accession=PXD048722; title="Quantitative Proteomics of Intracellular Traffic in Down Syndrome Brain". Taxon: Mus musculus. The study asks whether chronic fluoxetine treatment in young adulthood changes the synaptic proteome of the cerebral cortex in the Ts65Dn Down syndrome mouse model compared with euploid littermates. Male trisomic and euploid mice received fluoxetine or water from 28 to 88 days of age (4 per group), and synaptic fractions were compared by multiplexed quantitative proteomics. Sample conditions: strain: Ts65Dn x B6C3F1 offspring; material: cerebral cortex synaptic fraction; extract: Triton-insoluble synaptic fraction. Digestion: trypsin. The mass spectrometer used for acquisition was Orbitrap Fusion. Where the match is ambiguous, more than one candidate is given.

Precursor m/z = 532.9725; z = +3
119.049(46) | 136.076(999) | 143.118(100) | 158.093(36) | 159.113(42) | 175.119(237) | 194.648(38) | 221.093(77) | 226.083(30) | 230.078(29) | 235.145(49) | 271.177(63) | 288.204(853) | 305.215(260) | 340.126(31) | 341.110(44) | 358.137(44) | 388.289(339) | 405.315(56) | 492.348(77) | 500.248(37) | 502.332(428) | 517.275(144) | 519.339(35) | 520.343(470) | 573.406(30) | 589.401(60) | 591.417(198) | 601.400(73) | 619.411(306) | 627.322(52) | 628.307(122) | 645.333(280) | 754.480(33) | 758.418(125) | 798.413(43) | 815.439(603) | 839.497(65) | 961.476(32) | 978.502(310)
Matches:
1) K(+304.21)SVYGLQNDIR: uncertain
2) (+304.21)-KSVYGLQNDIR: uncertain
Measured neutral mass: 1595.896 Da
Peaks accounted for (top candidate):
136.08	Y immonium
158.09	y1-NH3+
175.12	y1+
221.09	int YG
230.08	int ND
271.18	y2-NH3+
288.20	y2+
305.22	cleaved tag
358.14	int QND
405.32	a1+
492.35	a2+
500.25	y4-NH3+
502.33	b2-H2O+
517.28	y4+
520.34	b2+
591.42	a3+
601.40	b3-H2O+
619.41	b3+
627.32	y5-H2O+
628.31	y5-NH3+
645.33	y5+
758.42	y6+
798.41	y7-NH3+
815.44	y7+
839.50	b5+
961.48	y8-NH3+
978.50	y8+